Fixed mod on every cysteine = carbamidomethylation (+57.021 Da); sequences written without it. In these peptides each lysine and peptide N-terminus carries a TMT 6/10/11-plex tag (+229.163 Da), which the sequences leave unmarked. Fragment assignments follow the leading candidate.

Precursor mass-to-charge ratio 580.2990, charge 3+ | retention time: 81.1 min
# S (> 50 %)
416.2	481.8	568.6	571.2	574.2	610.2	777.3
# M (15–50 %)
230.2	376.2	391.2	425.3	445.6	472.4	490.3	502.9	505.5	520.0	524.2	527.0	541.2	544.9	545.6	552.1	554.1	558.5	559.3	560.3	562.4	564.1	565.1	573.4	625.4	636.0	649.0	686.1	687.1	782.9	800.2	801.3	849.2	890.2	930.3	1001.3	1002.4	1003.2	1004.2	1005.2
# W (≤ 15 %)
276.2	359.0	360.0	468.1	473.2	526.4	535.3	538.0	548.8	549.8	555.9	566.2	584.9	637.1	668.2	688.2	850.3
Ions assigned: 276.2 -> y2; 391.2 -> y3; 520.0 -> y4; 649.0 -> y5; 777.3 -> y6; 890.2 -> y7; 445.6 -> y7++; 527.0 -> y8++; 686.1 -> b4; 849.2 -> b5; 481.8 -> b6++; 545.6 -> b7++; 610.2 -> b8++; 782.9 -> b11++; 668.2 -> b4-H2O; 574.2 -> prec-H2O+++; 850.3 -> b5 13C
Proposed peptide: NLQTYLQEEDTR 99%
PTMs: only the fixed ones | Chemical formula: C71[13C]4H120N19[15N]O27 | Explained intensity: 36% | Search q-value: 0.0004 | Protein's organism: Mus musculus | Measured neutral mass: 1737.875 Da

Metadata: Sample source (organism): Mus musculus. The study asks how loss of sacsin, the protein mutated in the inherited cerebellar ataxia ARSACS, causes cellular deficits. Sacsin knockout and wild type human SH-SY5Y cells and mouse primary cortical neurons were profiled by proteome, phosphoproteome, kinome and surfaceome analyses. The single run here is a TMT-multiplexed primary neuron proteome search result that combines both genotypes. Cleavage enzyme: trypsin. The experiment used CID for fragmentation. Low-resolution MS/MS; allow 0.5 m/z on fragment masses.